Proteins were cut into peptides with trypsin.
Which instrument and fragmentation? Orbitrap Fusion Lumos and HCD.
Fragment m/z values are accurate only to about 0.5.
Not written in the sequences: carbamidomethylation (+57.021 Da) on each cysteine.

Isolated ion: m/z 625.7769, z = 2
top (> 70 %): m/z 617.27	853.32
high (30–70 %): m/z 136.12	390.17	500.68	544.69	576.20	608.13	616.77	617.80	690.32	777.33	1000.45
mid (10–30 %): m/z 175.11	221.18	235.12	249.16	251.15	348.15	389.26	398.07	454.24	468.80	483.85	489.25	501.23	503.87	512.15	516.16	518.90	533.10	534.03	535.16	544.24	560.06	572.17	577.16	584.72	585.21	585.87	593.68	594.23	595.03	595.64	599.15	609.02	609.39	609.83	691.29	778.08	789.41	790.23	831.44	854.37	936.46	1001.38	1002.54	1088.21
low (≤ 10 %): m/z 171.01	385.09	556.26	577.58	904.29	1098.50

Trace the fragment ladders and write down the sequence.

Precursor neutral mass is 1249.539 Da (m/z 625.7769, charge state 2+).

y ladder as read from the C-terminus, with water plus a proton (19.018) as the base:
y1 175.11: +156.09 = R
y3 390.17: +215.06 = a gap consistent with K/Q + S, or N + T
y4 489.25: +99.08 = V
y5 576.20: +86.95 = S
y6 690.32: +114.12 = N
y7 853.32: +163.00 = Y
y8 1000.45: +147.13 = a gap consistent with F, or M(+15.99)
Mass difference, last y ion to MH+: 250.10 = a gap consistent with H + L/I, or S + Y

Take a proton (1.007) as the start and read the b series from the N-terminus:
b2 251.15: +250.14 = a gap consistent with H + L/I, or S + Y
b3 398.07: +146.92 = a gap consistent with F, or M(+15.99)

These steps get as far as [250.14 Da][146.92 Da]YNSV[215.06 Da]R, leaving the gaps open.

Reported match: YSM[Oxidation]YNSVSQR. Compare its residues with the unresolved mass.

YS accounts for the 250.14 gap (calc. 250.095).
M[Oxidation] accounts for the 146.92 gap (calc. 147.035).
SQ accounts for the 215.06 gap (calc. 215.091).
The whole peptide comes to 1249.540 Da, against 1249.539 measured.

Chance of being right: 99%
Peak assignments:
- y1, 175.11
- b2, 251.15
- y3, 390.17
- b3, 398.07
- y4, 489.25
- y8++, 500.68
- a4, 533.10
- y9++, 544.69
- y5, 576.20
- y5 M+1, 577.16
- precursor-H2O++, 616.77
- y6, 690.32
- y6 M+1, 691.29
- y7, 853.32
- y7 M+1, 854.37
- y8, 1000.45
- y8 M+1, 1001.38